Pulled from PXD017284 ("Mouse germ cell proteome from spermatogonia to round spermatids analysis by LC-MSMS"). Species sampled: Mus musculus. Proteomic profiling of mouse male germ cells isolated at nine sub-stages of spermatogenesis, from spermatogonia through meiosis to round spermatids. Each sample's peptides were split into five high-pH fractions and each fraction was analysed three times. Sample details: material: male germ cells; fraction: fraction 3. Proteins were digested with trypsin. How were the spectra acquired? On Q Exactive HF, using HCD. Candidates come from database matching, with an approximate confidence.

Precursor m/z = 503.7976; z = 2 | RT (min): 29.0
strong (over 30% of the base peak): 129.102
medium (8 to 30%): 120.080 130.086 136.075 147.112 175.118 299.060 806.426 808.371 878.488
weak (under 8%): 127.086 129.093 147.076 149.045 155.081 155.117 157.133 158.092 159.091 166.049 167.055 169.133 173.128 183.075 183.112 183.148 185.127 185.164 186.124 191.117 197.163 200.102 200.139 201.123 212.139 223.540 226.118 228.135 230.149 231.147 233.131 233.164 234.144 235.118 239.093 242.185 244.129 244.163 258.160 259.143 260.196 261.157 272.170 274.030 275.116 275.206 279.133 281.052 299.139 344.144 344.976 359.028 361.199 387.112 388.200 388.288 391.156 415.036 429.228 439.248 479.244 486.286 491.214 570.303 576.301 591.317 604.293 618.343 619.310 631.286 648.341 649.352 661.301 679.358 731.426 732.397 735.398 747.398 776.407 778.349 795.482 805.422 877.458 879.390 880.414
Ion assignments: 120.080 is F immonium | 129.102 is y1-H2O | 130.086 is y1-NH3 | 147.112 is y1 | 244.129 is b4-NH3++ | 258.160 is b2-H2O | 259.143 is b2-NH3 | 275.206 is y2 | 344.144 is internal LDD | 388.288 is y3 | 486.286 is y4-NH3 | 491.214 is internal FLDD | 618.343 is y5 | 619.310 is b5 | 731.426 is y6 | 732.397 is b6 | 878.488 is y7
Suggested sequence: KFLDDIKK
How sure: 99%
Molecular formula: C47H79N11O13 | Share of listed intensity explained: 45% | Cleavages seen: 6 of 7 | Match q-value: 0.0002 | Protein: (E3-independent) E2 ubiquitin-conjugating enzyme UBE2O (Ube2o, Q6ZPJ3) | Residues: 849-856 | Taxon: Mus musculus